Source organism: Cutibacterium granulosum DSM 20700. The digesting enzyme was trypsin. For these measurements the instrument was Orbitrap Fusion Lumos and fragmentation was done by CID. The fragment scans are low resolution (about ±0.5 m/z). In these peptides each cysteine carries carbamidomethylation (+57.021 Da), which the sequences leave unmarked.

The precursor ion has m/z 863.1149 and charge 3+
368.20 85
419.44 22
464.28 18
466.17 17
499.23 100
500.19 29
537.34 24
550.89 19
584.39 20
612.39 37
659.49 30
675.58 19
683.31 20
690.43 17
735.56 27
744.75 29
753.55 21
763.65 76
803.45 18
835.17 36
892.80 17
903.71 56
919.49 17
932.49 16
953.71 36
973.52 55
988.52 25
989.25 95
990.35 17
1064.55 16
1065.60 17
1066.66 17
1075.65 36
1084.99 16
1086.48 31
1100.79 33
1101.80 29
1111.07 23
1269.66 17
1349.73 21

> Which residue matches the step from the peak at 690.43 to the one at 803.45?
The step is 113.02; leucine or isoleucine (L/I) has residue mass 113.08 and matches it.

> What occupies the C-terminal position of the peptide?
Arginine [R].

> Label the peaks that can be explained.
419.44  y3
690.43  y6
803.45  y7
932.49  y8
1100.79  y10
550.89  y10 2+
835.17  y15 2+
903.71  y16 2+
988.52  y18 2+
659.49  y18 3+
1111.07  y20 2+
368.20  b4
499.23  b5
612.39  b6
683.31  b7
919.49  b9
1075.65  b10
744.75  b14 2+
1084.99  b21 2+
735.56  b14-H2O 2+
584.39  a6
500.19  b5 M+1
1101.80  y10 M+1

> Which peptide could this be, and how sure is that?
[Gln->pyro-Glu]-QAGQMIAVHRPFPAPAELGVDMIR
Certainty: 0.99

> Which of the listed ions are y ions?
y3, y6, y7, y8, y10, y15, y16, y18 and y20.

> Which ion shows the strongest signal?
For m/z 499.23, the assignment is b5: the first 5 residues (QAGQM), charge 1+.

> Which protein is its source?
Metal-binding protein (H641_08420, U1EUR6), residues 24 to 47.

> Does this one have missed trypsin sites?
Missed sites: 0.